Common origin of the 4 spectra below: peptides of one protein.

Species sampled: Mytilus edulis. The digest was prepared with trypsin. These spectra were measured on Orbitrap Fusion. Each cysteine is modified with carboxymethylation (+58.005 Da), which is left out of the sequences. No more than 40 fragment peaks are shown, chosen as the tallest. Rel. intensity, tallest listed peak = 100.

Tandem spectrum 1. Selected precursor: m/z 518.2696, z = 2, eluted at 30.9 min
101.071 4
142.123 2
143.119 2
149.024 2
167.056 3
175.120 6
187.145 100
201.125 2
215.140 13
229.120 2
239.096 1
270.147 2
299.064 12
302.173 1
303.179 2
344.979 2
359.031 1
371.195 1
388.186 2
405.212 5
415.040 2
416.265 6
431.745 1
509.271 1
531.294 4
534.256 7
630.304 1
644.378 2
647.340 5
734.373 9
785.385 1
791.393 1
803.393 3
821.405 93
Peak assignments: y1 = 175.120; a2 = 187.145; IS internal = 201.125; b2 = 215.140; b3 = 302.173; b4-H2O = 371.195; y3-NH3 = 388.186; y3 = 405.212; prec-H2O++ = 509.271; y4 = 534.256; y5 = 647.340; y6 = 734.373; y7-H2O = 803.393; y7 = 821.405
Call: TISSLETER (99%)

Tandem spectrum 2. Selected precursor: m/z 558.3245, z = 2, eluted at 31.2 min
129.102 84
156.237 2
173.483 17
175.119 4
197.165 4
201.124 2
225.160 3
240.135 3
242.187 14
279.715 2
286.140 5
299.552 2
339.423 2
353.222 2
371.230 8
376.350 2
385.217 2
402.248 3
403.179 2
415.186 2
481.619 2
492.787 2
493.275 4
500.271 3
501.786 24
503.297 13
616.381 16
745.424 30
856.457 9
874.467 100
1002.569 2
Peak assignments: y1 = 175.119; b2-NH3 = 225.160; b2 = 242.187; b3-H2O = 353.222; b3 = 371.230; y3-NH3 = 385.217; y3 = 402.248; y8-NH3++ = 493.275; b4 = 500.271; y8++ = 501.786; y4 = 503.297; y5 = 616.381; y6 = 745.424; y7-H2O = 856.457; y7 = 874.467; y8 = 1002.569
Call: LKEEITNLR (99%)

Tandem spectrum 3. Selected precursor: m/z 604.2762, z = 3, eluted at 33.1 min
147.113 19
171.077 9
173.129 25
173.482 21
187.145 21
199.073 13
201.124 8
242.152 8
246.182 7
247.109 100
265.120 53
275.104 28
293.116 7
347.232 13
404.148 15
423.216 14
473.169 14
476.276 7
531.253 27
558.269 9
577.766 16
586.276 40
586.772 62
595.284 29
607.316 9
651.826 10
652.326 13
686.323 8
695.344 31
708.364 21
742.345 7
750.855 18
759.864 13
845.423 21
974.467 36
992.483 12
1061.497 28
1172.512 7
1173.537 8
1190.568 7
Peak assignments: y1 = 147.113; SI-CO internal = 173.129; SI internal = 201.124; IQ internal = 242.152; y2 = 246.182; a2 = 265.120; b2-H2O = 275.104; b2 = 293.116; y3 = 347.232; b3-H2O = 404.148; y7++ = 423.216; y4 = 476.276; y9++ = 531.253; y10-H2O++ = 586.276; y10-NH3++ = 586.772; y10++ = 595.284; y5 = 607.316; y11++ = 651.826; y11++ M+1 = 652.326; y12++ = 695.344; y6 = 708.364; y13-H2O++ = 750.855; y13++ = 759.864; y7 = 845.423; y8 = 974.467; y9 = 1061.497
Call: EYESIQSEHTMETVK (99%)

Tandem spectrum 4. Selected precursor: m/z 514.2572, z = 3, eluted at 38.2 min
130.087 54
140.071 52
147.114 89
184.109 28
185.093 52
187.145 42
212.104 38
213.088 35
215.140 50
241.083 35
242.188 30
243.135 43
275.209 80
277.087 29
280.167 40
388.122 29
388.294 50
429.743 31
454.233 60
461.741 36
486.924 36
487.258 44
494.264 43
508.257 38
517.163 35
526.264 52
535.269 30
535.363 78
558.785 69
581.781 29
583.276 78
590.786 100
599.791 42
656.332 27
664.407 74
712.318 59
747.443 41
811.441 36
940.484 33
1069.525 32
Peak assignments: y1-NH3 = 130.087; y1 = 147.114; TL-CO internal = 187.145; b2-H2O = 212.104; b2-NH3 = 213.088; TL internal = 215.140; LK internal = 242.188; LE internal = 243.135; y2 = 275.209; EM(ox) internal = 277.087; y3 = 388.294; b4-H2O = 454.233; y7-H2O++ = 461.741; prec-H2O+++ = 508.257; y8-H2O++ = 526.264; y8++ = 535.269; y4 = 535.363; b5-H2O = 583.276; y9-H2O++ = 590.786; y9++ = 599.791; y10++ = 656.332; y5 = 664.407; b6-H2O = 712.318; y6-CH4SO = 747.443; y6 = 811.441; y7 = 940.484; y8 = 1069.525
Call: QTLEEEM(ox)EFLKK (99%)

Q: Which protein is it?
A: Uncharacterized protein (MEDL_48358, A0A8S3TQ41).

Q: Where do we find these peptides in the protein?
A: TISSLETER (230-238), QTLEEEMEFLKK (274-285), EYESIQSEHTMETVK (399-413), LKEEITNLR (414-422).

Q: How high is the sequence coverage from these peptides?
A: The sequence coverage is 45 of 1320 residues, equal to 3%.